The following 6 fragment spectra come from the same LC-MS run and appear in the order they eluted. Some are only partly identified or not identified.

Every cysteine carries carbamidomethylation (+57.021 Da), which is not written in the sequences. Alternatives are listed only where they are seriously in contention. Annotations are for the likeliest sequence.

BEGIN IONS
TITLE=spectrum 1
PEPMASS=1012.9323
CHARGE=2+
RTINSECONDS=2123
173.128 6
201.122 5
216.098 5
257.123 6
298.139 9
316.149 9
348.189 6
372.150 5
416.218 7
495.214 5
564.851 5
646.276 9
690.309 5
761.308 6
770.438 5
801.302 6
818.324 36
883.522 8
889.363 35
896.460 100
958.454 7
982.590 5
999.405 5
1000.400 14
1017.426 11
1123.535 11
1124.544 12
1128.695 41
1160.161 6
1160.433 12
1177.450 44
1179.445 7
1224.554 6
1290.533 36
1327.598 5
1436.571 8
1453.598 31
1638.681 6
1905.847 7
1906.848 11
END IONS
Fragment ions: {"348.189": "y3", "646.276": "y6", "761.308": "y7", "818.324": "y8", "889.363": "y9", "1017.426": "y10", "1177.450": "y11", "1290.533": "y12", "1453.598": "y13", "1638.681": "y15", "201.122": "b2", "316.149": "b3", "801.302": "y8-NH3", "999.405": "y10-H2O", "1000.400": "y10-NH3", "1160.433": "y11-NH3", "1436.571": "y13-NH3", "298.139": "b3-H2O", "173.128": "a2", "257.123": "int AGQ", "372.150": "int DAGQ"}
Suggested sequence: LSDAGQYLCQAGDD[-18.0106]SNSNK, probability 0.70; alternatively LSDAGQYLCQAGD[-18.0106]DSNSNK, probability 0.10; alternatively LSDAGQYLCQAGDDS[-18.0106]NSNK, probability 0.10
Localization is not certain.
Taxon: Homo sapiens

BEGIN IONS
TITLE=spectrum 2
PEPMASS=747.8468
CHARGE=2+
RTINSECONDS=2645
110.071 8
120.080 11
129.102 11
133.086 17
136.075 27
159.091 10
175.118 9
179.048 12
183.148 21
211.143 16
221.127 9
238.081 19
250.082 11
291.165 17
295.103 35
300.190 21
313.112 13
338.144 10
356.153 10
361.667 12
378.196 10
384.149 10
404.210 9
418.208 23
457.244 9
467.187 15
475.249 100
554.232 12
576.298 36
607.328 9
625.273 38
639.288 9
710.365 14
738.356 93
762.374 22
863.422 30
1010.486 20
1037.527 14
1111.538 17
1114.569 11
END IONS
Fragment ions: {"291.165": "y3", "378.196": "y4", "475.249": "y5", "576.298": "y6", "762.374": "y7", "863.422": "y8", "1010.486": "y9", "1111.538": "y10", "313.112": "b4", "384.149": "b5", "129.102": "y1-H2O", "457.244": "y5-H2O", "238.081": "b3-H2O", "295.103": "b4-H2O", "467.187": "b6-H2O", "356.153": "a5", "120.080": "imm F", "159.091": "imm W"}
Suggested sequence: D[-18.0106]ASGATFTWTPSSGK, probability 0.80; alternatively DAS[-18.0106]GATFTWTPSSGK, probability 0.10
Localization is not certain.

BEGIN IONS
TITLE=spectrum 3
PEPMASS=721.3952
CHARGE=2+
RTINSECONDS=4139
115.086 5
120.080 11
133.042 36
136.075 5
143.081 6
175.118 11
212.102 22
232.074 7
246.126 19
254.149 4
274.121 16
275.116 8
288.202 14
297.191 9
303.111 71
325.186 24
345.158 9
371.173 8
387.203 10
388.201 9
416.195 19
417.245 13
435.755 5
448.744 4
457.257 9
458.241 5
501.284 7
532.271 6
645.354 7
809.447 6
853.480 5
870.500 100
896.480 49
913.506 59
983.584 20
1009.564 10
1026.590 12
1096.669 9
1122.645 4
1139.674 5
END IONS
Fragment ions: {"175.118": "y1", "288.202": "y2", "417.245": "y3", "532.271": "y4", "645.354": "y5", "913.506": "y7", "457.257": "y7 2+", "1026.590": "y8", "1139.674": "y9", "143.081": "b2", "303.111": "b3", "416.195": "b4", "896.480": "y7-NH3", "448.744": "y7-NH3 2+", "1009.564": "y8-NH3", "1122.645": "y9-NH3", "115.086": "a2", "275.116": "a3", "388.201": "a4", "232.074": "int AC", "246.126": "int CL-CO", "274.121": "int CL", "345.158": "int ACL", "387.203": "int CLL", "458.241": "int ACLL", "133.042": "imm C(cam)"}
Suggested sequence: AACLLPK[+43.0058]LDELR, probability 0.90
Modifications: carbamylation on K7 | Intensity explained: 64% | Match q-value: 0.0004 | Taxon: Homo sapiens

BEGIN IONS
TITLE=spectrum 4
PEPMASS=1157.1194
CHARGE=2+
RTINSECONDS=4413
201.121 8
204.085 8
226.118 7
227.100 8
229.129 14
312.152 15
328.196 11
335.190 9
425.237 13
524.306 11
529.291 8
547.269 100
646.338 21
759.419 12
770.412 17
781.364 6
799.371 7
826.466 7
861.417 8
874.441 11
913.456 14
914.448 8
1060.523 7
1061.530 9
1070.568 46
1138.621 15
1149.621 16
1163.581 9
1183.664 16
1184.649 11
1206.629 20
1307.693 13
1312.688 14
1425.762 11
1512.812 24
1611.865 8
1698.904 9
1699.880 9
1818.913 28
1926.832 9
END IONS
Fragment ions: {"335.190": "y3", "547.269": "y5", "646.338": "y6", "759.419": "y7", "874.441": "y8", "1070.568": "y10", "1183.664": "y11", "1312.688": "y12", "1425.762": "y13", "1512.812": "y14", "1611.865": "y15", "1698.904": "y16", "229.129": "b2", "328.196": "b3", "201.121": "int SL", "312.152": "int PVD", "425.237": "int LPVD", "524.306": "int PVDIV"}
Suggested sequence: GK[+43.0058]VASESVSLELPVDIVPDSTK, probability 0.90
Modifications: carbamylation on K2 | Intensity explained: 59% | Taxon: Homo sapiens

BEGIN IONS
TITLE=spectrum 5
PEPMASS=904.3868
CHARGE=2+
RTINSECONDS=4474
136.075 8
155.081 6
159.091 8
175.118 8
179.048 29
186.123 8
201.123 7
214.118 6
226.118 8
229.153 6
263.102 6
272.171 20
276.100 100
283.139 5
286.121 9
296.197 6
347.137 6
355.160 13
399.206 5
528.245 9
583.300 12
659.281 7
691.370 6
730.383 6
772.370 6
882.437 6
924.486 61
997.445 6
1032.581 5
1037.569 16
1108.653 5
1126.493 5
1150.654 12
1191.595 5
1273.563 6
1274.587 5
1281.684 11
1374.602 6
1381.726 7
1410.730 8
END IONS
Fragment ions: {"179.048": "y1", "276.100": "y2", "347.137": "y3", "263.102": "b2", "1374.602": "b11", "136.075": "imm Y"}
Suggested sequence: FDFQGTCEYLLSAPC, probability 0.90
Modifications: only the fixed ones | Intensity explained: 33% | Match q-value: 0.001 | Taxon: Homo sapiens

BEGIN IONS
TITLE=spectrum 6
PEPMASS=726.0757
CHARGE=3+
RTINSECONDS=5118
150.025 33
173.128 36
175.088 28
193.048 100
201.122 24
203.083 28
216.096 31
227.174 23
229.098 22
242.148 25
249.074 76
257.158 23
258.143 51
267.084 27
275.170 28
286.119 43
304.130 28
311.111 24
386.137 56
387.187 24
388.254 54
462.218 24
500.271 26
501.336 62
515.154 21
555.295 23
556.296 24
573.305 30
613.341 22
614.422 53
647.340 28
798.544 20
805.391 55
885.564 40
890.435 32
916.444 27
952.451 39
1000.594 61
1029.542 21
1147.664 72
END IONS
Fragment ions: {"275.170": "y2", "388.254": "y3", "501.336": "y4", "614.422": "y5", "798.544": "y7", "885.564": "y8", "1000.594": "y9", "1147.664": "y10", "203.083": "b2", "304.130": "b3", "573.305": "b6", "916.444": "b9", "1029.542": "b10", "257.158": "y2-H2O", "258.143": "y2-NH3", "286.119": "b3-H2O", "555.295": "b6-H2O", "175.088": "a2", "173.128": "int TV-CO", "201.122": "int TV", "216.096": "int SQ", "227.174": "int LL", "242.148": "int QL", "387.187": "int DSAL"}
Suggested sequence: MATVGLSQQLFDSALLLLQK, probability 0.99
Modifications: none | Intensity explained: 58% | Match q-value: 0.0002 | Taxon: Homo sapiens

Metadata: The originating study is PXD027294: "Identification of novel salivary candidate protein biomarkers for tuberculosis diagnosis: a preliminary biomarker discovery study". The sample comes from Homo sapiens. The sample: material: saliva. Protein cleavage by trypsin. The peptide ions were fragmented by HCD; the mass spectrometer was Q Exactive.